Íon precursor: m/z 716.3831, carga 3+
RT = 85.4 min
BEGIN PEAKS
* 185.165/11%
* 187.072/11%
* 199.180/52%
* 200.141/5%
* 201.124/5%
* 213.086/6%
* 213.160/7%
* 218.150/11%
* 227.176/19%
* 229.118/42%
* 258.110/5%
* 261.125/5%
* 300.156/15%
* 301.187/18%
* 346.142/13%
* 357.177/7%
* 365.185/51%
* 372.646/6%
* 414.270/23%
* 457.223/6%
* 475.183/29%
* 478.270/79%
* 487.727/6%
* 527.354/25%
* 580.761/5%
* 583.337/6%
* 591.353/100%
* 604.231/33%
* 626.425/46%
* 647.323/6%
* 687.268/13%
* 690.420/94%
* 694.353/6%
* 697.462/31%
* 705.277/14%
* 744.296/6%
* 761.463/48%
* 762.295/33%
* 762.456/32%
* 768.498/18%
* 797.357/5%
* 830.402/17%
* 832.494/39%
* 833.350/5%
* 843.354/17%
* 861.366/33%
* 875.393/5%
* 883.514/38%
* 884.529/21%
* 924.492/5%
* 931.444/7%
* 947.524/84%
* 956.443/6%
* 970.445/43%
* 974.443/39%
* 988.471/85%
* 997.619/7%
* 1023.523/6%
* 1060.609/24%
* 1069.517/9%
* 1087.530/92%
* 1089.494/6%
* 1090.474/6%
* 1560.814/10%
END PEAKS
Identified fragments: y2 at 218.15, y3 at 365.19, y4 at 478.27, y5 at 591.35, y6 at 690.42, y7 at 761.46, y8 at 832.49, y9 at 947.52, y10 at 1060.61, b2 at 227.18, b7 at 830.40, b8 at 931.44, b9 at 988.47, b10 at 1087.53, y2-H2O at 200.14, y2-NH3 at 201.12, y3-CH4SO at 301.19, y4-CH4SO at 414.27, y5-CH4SO at 527.35, y6-CH4SO at 626.43, y7-CH4SO at 697.46, y8-CH4SO at 768.50, b9-H2O at 970.45, b10-H2O at 1069.52, a2 at 199.18, internal-VI-CO at 185.17, internal-DA at 187.07, internal-VI at 213.16, internal-ID at 229.12, internal-DAA at 258.11, internal-LM[Oxidation] at 261.13, internal-IDA at 300.16, internal-PTM[Oxidation] at 346.14, internal-DAAV at 357.18, internal-PTM[Oxidation]E at 475.18, internal-PTM[Oxidation]EE at 604.23, internal-PTM[Oxidation]EET at 705.28
Candidate: LLPTM[Oxidation]EETGVIDAAVILM[Oxidation]AK
Certainty: very high
PTMs: oxidation on M5 and oxidation on M18
Formula: C94H163N21O31S2
Monoisotopic mass: 2146.1265 Da
Error: +0.4 ppm
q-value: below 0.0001
From protein: Vacuolar protein sorting-associated protein 8 central domain-containing protein (SMACR_05807, A0A8S8ZKA2)
Location: 1219-1238
Species: Sordaria macrospora
Observed mass: 2146.127 Da

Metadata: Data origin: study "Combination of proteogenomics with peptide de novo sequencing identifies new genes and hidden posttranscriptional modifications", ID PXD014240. This one is from Sordaria macrospora. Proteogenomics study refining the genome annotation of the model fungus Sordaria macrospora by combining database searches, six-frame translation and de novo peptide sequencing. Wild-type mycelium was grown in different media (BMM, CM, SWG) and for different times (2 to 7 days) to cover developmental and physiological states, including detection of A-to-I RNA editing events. Proteins were proteolysed with trypsin.